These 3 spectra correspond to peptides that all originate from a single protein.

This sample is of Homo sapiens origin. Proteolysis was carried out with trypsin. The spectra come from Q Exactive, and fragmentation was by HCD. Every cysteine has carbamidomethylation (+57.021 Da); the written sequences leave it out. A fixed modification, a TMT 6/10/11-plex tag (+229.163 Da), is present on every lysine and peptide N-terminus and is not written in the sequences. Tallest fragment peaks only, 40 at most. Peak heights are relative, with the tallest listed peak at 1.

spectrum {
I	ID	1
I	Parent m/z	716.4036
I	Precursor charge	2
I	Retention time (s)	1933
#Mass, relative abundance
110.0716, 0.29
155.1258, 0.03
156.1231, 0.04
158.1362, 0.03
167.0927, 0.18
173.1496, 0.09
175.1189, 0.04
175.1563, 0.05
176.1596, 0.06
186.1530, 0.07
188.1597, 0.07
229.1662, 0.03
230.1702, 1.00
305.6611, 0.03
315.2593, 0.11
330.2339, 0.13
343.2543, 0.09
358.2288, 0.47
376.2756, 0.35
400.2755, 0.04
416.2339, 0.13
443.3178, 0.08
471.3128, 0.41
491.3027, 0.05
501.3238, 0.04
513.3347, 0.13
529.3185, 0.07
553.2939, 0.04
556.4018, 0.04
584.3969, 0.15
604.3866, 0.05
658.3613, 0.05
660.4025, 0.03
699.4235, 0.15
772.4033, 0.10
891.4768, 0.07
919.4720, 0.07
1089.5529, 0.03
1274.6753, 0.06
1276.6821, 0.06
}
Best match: LGEQ[Deamidated]NFHK (98%)
What each peak is: Imm-H at 110.0716; tag ion at 230.1702; a1 at 315.2593; b1 at 343.2543; y1 at 376.2756; b2 at 400.2755; a3 at 501.3238; y2 at 513.3347; b3 at 529.3185; b4 at 658.3613; y3 at 660.4025; b5 at 772.4033; a6 at 891.4768; b6 at 919.4720; y7 at 1089.5529

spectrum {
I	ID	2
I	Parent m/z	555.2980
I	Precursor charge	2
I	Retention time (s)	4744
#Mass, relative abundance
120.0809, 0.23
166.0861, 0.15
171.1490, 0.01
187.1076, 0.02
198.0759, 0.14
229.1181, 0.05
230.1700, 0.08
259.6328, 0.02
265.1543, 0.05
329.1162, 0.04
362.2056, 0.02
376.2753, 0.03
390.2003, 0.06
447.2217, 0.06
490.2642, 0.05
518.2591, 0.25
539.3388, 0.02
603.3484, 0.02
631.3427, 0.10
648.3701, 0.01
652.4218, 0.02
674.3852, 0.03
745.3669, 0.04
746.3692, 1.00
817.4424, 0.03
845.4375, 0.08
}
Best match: CGALDVVF (99%)
What each peak is: Imm-F at 120.0809; y1 at 166.0861; int LD at 229.1181; tag ion at 230.1700; y2 at 265.1543; a1 at 362.2056; b1 at 390.2003; b2 at 447.2217; a3 at 490.2642; b3 at 518.2591; a4 at 603.3484; b4 at 631.3427; b5 at 746.3692; a6 at 817.4424; b6 at 845.4375

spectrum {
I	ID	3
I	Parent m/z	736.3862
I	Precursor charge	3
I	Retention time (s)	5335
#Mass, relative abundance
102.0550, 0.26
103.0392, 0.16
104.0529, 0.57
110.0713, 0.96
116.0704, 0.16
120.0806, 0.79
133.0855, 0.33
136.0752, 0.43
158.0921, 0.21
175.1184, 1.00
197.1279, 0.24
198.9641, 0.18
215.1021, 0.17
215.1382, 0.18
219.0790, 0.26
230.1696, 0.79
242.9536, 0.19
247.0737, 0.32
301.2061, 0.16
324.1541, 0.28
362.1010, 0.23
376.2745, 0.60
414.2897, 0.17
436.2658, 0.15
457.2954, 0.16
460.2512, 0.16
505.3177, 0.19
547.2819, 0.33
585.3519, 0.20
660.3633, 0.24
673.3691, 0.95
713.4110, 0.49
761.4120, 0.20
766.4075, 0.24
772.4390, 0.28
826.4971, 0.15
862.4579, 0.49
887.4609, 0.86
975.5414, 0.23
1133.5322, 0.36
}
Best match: ALGSDVDMDVLTTLSLGDR (99%)
What each peak is: Imm-M at 104.0529; y1-NH3 at 158.0921; y1 at 175.1184; int LT-H2O at 197.1279; int DV at 215.1021; int LT at 215.1382; int DM-CO at 219.0790; tag ion at 230.1696; int DM at 247.0737; b1 at 301.2061; int DMD at 362.1010; b2 at 414.2897; y4 at 460.2512; y5 at 547.2819; y6 at 660.3633; b5 at 673.3691; y7 at 761.4120; b6 at 772.4390; y8 at 862.4579; b7 at 887.4609; y9 at 975.5414; b9 at 1133.5322

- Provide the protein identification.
  Collagen alpha-2(VI) chain (COL6A2, P12110).

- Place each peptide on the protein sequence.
  CGALDVVF (611-618), LGEQNFHK (844-851), ALGSDVDMDVLTTLSLGDR (975-993).

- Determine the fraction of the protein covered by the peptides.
  The coverage comes to 35 of 1019 residues, or 3%.